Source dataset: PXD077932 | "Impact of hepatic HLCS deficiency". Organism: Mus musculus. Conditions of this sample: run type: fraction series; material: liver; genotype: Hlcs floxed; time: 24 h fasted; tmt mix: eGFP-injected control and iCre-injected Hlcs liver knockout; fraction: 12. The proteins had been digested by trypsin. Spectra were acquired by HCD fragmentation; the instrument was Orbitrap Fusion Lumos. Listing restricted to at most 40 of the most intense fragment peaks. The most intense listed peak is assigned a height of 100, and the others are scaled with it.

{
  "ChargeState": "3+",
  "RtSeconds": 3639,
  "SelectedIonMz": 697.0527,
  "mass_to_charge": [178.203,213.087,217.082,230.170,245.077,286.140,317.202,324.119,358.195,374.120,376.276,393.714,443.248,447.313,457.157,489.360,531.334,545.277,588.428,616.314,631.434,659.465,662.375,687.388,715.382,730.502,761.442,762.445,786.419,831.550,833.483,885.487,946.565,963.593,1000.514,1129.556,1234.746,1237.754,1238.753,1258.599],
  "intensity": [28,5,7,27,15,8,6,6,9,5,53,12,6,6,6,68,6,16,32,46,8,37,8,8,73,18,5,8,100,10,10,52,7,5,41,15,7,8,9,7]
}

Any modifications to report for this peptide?
Yes, the following: a TMT 6/10/11-plex tag on the N-terminus and a TMT 6/10/11-plex tag on K16.

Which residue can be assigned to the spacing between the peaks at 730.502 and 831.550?
gap=101.048; residue=threonine (T); residue mass=101.048

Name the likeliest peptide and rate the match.
[+229.1629]-EGEAVAVDEETAAVLK[+229.1629], near certain

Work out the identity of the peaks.
int DE-CO (217.082), whole tag (230.170), int DE (245.077), int AVD (286.140), int DEE (374.120), y1 (376.276), y2 (489.360), b3 (545.277), y3 (588.428), b4 (616.314), y4 (659.465), a5 (687.388), b5 (715.382), y5 (730.502), b6 (786.419), y6 (831.550), b7 (885.487), b8 (1000.514), b9 (1129.556), b10 (1258.599)

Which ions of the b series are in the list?
b3, b4, b5, b6, b7, b8, b9 and b10.

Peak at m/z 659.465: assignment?
At m/z 659.465 the ion is y4, which denotes the last 4 residues (AVLK), charge 1+.

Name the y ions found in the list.
y1, y2, y3, y4, y5 and y6.

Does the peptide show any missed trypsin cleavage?
Missed cleavages: none.